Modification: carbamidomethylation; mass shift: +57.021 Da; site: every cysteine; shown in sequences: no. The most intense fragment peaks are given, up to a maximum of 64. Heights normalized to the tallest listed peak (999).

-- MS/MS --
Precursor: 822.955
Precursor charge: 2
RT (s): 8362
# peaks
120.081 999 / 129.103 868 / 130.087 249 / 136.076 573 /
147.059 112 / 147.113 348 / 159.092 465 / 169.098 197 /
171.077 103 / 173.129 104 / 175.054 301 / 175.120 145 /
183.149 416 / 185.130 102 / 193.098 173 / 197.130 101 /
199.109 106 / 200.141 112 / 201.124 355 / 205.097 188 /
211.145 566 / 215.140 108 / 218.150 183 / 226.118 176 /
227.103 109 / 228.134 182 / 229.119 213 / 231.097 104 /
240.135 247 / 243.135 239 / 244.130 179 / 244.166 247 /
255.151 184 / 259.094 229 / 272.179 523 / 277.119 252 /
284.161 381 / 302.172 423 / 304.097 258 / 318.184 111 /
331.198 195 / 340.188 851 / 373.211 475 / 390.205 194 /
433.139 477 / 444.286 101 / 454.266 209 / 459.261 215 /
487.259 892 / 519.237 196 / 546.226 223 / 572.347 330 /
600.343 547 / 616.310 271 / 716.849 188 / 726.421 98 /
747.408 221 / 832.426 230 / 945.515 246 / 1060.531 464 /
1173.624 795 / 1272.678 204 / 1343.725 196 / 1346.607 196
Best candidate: TSLAVLDLIDCISPK
Confidence: 0.99
Formula: C72H125N17O24S
Monoisotopic mass: 1643.8804 Da
Explained intensity: 30%
Cleavages seen: 10 of 14
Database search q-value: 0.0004
Precursor neutral mass: 1643.895 Da
Stretches of unproven order: T1-L3, I9-C11
What each peak is: 129.103 y1-H2O+, 130.087 y1-NH3+, 147.113 y1+, 171.077 b2-H2O+, 244.166 y2+, 284.161 b3-H2O+, 302.172 b3+, 331.198 y3+, 373.211 b4+, 444.286 y4+, 454.266 b5-H2O+, 832.426 y7+, 945.515 y8+, 1060.531 y9+, 1173.624 y10+, 1272.678 y11+, 1343.725 y12+

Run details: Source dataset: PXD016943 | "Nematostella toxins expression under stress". The sample is from Nematostella vectensis. Three female polyps per tube frozen in liquid nitrogen, lysed in 8 M urea/400 mM ammonium bicarbonate, centrifuged, BCA assay; 10 µg protein analysed by LC-MS/MS on Q Exactive Plus, label-free quantification, technical triplicates. Experimental condition: material: whole polyps (3 females pooled); strain: North Carolina population; treatment: control (20 °C, normal conditions). Cleaved with trypsin. Precursor fragmentation: HCD.